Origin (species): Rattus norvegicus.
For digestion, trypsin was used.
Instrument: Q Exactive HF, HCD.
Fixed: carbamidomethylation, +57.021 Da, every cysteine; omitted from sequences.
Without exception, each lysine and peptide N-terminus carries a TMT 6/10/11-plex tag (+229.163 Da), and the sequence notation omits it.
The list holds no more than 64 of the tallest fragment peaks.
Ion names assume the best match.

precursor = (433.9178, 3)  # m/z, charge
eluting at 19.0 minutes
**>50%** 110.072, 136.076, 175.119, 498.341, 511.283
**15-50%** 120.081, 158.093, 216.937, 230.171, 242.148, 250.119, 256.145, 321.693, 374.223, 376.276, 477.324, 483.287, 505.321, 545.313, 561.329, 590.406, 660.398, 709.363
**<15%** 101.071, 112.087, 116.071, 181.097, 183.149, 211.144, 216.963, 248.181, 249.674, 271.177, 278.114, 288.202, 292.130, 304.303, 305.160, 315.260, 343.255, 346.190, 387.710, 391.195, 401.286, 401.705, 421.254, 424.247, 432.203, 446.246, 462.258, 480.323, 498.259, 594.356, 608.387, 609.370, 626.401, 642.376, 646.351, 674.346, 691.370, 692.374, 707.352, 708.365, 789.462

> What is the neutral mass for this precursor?
1298.732 Da, found by subtracting 1.00728 from the m/z and multiplying the difference by 3.

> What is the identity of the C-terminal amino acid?
It is arginine (R).

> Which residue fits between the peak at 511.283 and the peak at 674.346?
The match is tyrosine (Y): gap 163.063, residue mass 163.063.

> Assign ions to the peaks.
y1 (175.12), y2 (288.20), y3 (401.29), y4 (498.34), y4++ (249.67), y5 (626.40), y6 (789.46), b2 (374.22), b3 (511.28), b3++ (256.15), b4 (674.35), b5++ (401.71), y1-NH3 (158.09), y2-NH3 (271.18), y5-NH3 (609.37), b7-NH3++ (498.26), a3 (483.29), a4 (646.35), internal PI-CO (183.15), internal PI (211.14), internal YQ (292.13), immonium Q (101.07), immonium H (110.07), immonium R-NH3 (112.09), immonium Y (136.08), whole tag (230.17)

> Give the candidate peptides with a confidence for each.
{"GSHYQPILR": "99%"}

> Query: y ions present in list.
y1, y2, y3, y4, y5 and y6.

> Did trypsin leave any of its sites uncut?
There are none.

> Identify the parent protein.
DNA (cytosine-5)-methyltransferase (Dnmt1, F1LQT9), residues 1459 to 1467.

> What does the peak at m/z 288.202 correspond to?
It is y2 at m/z 288.202: the last 2 residues (LR), charge 1+.